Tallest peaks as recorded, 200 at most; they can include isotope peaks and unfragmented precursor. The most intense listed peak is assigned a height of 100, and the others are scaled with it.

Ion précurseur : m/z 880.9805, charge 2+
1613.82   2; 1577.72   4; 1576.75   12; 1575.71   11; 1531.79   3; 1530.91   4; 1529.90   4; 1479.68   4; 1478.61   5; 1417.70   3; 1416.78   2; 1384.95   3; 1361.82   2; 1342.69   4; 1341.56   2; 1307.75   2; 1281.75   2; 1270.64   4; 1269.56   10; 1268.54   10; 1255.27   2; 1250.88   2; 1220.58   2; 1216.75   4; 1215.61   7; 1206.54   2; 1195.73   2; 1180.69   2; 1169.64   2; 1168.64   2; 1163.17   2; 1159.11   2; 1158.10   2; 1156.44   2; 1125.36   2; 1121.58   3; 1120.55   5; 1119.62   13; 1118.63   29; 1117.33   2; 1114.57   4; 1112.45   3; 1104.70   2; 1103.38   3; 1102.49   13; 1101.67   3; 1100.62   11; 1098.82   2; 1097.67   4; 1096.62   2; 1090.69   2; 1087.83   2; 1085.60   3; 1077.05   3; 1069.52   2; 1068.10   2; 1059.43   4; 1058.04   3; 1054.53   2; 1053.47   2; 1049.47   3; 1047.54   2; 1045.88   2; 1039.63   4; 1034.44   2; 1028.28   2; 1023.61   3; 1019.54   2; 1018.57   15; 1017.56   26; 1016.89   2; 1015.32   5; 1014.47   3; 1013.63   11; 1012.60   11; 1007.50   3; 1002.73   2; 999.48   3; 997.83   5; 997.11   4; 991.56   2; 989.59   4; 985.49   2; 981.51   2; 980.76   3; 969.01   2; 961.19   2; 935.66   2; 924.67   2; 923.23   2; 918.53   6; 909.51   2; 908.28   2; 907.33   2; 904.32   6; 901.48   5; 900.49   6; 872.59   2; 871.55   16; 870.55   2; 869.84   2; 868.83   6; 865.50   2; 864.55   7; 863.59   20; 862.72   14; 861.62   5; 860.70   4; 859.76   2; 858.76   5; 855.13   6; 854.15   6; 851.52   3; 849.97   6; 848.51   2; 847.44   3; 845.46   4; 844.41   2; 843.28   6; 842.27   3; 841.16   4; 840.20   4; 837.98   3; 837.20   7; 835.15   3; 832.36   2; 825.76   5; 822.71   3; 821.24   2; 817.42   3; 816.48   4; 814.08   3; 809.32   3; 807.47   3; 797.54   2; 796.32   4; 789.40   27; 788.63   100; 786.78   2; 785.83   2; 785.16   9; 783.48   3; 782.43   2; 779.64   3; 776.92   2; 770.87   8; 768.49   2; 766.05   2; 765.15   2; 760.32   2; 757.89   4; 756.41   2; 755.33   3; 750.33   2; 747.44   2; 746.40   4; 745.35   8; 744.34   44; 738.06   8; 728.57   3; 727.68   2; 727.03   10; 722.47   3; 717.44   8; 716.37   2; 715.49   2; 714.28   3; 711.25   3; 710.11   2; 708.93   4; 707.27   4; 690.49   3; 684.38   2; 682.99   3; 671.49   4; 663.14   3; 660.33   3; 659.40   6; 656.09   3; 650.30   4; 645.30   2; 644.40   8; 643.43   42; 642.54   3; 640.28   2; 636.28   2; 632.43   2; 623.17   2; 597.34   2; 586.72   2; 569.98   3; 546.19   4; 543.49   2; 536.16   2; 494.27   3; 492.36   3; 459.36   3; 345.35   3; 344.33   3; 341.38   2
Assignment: AVVYLISDGVTPSNIGR
Estimated confidence: firm
Modified residues: none; Theoretical neutral mass: 1759.9468 Da; Explained intensity: 24%; Bond coverage: 7 of 16; Protein: Probable alanine--tRNA ligase, chloroplastic (KP509_20G012400, A0A8T2SG54); Taxon: Ceratopteris richardii; Order not fixed by the main ion series: A1-I6, S7-G9, P12-S13, G16-R17
Assignments: y7+ at 744.34 | y6+ at 643.43 | b11+ at 1118.63 | b10+ at 1017.56 | b10+ iso1 at 1018.57 | b11+ iso1 at 1119.62 | y11+ at 1102.49 | b11-H2O+ at 1100.62 | y6+ iso1 at 644.40 | y7+ iso1 at 745.35 | b9+ at 918.53 | b6+ at 659.40 | b15+ at 1529.90 | b15+ iso1 at 1530.91 | y3+ at 345.35 | b11-H2O+ iso1 at 1101.67 | y11+ iso1 at 1103.38 | y4+ at 459.36 | b6+ iso1 at 660.33 | b14+ at 1416.78

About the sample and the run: Origin (species): Ceratopteris richardii. Conditions of this sample: run type: fraction series; material: frond extract; extract: native extract, size exclusion chromatography. Proteins were digested with trypsin. Data acquired on Orbitrap Fusion. Expect fragment mass errors of up to 0.5 m/z.